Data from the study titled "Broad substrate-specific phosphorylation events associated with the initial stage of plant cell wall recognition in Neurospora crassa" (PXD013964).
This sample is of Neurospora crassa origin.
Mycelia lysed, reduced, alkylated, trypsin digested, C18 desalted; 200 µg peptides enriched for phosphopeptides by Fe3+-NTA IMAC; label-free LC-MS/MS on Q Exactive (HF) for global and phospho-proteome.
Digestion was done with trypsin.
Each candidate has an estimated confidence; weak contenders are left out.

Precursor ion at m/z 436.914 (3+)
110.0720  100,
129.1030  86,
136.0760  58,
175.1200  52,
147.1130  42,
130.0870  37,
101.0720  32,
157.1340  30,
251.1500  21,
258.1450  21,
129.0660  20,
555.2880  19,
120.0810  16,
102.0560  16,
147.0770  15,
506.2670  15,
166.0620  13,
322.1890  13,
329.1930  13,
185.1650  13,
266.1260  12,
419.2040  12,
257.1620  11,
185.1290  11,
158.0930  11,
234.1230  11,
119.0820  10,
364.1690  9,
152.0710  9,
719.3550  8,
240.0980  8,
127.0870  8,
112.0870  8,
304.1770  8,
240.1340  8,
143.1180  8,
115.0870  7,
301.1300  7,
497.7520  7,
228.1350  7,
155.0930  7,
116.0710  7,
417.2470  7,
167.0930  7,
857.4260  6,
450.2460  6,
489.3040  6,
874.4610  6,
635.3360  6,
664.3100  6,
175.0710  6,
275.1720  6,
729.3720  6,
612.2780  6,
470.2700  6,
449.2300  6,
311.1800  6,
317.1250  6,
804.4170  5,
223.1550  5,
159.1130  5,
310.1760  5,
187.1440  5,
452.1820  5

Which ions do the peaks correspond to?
{"101.0720": "imm Q", "102.0560": "imm E", "110.0720": "imm H", "129.1030": "y1-H2O", "130.0870": "y1-NH3", "147.1130": "y1", "157.1340": "a2", "185.1290": "b2", "257.1620": "y2-H2O", "258.1450": "y2-NH3", "275.1720": "y2", "322.1890": "AIH internal", "450.2460": "AIHQ internal", "489.3040": "y4", "497.7520": "y8-NH3 2+", "506.2670": "y8 2+", "729.3720": "y6-NH3", "874.4610": "y7"}

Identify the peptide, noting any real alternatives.
LAIHQQETLQK - 0.99

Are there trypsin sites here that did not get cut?
It has none.

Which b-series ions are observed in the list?
b2.